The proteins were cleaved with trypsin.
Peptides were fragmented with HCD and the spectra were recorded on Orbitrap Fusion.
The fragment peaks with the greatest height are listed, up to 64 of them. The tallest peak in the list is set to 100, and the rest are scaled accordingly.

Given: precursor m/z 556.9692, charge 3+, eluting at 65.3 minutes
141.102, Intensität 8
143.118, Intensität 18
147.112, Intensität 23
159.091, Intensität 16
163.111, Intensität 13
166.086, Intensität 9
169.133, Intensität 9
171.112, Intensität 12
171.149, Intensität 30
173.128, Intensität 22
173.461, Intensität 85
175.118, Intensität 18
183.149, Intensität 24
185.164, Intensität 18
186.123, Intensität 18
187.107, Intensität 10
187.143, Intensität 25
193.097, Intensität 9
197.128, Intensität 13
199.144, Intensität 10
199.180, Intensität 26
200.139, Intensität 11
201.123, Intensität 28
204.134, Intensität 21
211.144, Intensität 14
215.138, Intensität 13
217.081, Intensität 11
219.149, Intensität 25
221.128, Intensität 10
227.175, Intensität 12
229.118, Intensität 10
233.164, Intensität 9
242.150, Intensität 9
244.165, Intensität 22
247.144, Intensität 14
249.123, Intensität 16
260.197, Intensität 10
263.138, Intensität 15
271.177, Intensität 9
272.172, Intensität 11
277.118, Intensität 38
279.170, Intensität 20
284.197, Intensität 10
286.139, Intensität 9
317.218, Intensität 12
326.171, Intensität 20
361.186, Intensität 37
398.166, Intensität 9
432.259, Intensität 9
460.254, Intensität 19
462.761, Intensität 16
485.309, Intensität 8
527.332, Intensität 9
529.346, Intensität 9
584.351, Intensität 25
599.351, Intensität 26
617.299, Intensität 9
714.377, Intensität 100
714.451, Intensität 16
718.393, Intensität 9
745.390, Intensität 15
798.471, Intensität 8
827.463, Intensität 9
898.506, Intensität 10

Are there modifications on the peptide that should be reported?
Modifications to report: none.

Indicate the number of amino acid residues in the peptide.
The peptide is 17 residues long.

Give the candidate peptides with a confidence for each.
VFNVLGDPIDGGPALGK - 99%

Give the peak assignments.
ion	m/z
y8	714.377
b3	361.186
y7	599.351
a2	219.149
y1	147.112
y2	204.134
internal-DPI	326.171
b4	460.254
y2-H2O	186.123
y10++	462.761
b7	745.390
b2	247.144
y3	317.218
y2-NH3	187.107
y9	827.463
a4	432.259
internal-LGD	286.139
internal-ALG	242.150
y5	485.309

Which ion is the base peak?
m/z: 714.377 | Ion: y8 | Description: the last 8 residues (DGGPALGK), charge 1+